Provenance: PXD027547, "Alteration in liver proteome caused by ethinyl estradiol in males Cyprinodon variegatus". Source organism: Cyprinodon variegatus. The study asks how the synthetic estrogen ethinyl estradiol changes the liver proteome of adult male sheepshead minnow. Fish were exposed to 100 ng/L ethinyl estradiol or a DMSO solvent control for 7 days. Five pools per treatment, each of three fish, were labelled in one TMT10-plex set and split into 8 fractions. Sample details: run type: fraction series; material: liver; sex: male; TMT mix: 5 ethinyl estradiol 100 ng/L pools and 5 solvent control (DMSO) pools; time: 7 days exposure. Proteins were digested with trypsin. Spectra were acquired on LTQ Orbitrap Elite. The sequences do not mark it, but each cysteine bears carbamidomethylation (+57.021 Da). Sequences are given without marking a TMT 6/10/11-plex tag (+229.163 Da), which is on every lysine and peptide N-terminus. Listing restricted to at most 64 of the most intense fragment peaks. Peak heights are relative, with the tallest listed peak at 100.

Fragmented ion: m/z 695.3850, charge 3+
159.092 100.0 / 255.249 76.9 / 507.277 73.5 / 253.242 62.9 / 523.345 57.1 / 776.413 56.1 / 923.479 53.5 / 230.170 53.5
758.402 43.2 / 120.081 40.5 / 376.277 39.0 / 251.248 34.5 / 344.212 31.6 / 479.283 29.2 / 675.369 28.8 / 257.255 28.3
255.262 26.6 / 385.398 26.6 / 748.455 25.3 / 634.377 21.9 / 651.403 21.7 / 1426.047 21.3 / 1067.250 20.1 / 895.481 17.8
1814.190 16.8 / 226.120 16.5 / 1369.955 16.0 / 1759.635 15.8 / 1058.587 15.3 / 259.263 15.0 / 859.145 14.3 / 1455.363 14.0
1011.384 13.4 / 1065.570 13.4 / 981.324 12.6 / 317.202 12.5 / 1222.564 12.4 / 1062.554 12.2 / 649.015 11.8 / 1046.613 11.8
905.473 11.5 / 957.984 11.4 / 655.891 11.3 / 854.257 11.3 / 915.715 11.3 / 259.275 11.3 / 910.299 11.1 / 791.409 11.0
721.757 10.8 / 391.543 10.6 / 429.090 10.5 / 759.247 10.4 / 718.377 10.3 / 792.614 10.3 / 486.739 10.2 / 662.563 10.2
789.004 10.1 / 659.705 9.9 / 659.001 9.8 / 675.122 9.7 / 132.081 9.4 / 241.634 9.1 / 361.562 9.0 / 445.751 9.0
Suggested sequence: NYPATFWLNPQFK
Confidence in the match: 99%
Modifications: only the fixed ones; Formula: C96[13C]8H148N20[15N]2O23; Calculated mass: 2083.1297 Da
Annotated peaks:
| m/z | ion |
|---|---|
| 120.081 | imm F |
| 159.092 | imm W |
| 226.120 | int(PQ) |
| 230.170 | cleaved tag |
| 344.212 | b(1) |
| 376.277 | y(1) |
| 479.283 | a(2) |
| 507.277 | b(2) |
| 523.345 | y(2) |
| 634.377 | y(3)-NH3 |
| 651.403 | y(3) |
| 675.369 | b(4) |
| 748.455 | y(4) |
| 758.402 | b(5)-H2O |
| 776.413 | b(5) |
| 905.473 | b(6)-H2O |
| 923.479 | b(6) |